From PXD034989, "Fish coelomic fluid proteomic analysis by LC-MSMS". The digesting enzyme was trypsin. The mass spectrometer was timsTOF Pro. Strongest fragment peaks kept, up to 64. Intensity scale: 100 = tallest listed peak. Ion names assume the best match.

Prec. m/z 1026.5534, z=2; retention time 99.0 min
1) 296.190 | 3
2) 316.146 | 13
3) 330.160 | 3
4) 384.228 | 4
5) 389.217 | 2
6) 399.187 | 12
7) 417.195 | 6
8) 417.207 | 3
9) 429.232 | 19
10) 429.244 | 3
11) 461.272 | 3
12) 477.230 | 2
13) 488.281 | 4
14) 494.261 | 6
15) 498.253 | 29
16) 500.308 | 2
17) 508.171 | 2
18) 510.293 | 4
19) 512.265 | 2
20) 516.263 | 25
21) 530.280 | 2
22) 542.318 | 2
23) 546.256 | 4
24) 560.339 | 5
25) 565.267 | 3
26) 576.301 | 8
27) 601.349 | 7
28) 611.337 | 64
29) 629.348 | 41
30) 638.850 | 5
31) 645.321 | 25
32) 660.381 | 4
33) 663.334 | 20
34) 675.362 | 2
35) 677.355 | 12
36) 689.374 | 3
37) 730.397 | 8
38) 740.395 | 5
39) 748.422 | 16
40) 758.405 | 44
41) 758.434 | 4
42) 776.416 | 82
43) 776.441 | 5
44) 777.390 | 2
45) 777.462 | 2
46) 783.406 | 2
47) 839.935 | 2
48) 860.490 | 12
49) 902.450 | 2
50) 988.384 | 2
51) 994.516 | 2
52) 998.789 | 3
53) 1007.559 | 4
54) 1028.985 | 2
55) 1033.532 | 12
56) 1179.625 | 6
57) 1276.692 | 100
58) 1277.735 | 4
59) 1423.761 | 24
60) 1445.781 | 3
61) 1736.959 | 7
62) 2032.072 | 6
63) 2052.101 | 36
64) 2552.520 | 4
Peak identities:
y6: 660.38
y8: 860.49
y9: 1007.56
y11: 1179.63
y12: 1276.69
y12²⁺: 638.85
y13: 1423.76
y16: 1736.96
b3: 316.15
b4: 429.23
b5: 516.26
b6: 629.35
b7: 776.42
b5-H2O: 498.25
b6-H2O: 611.34
b7-H2O: 758.41
a6: 601.35
a7: 748.42
precursor: 2052.10
internal LFPA: 429.24
internal LSLF: 461.27
Assignment: TDVLSLFPATFVTATMIPK [firm]
Precursor error: -4.4 ppm; Matched intensity: 72%; Cleavages seen: 9 of 18; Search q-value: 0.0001; Precursor neutral mass: 2051.092 Da; Order not fixed by the main ion series: T1-V3, A9-T10, V12-T13, A14-K19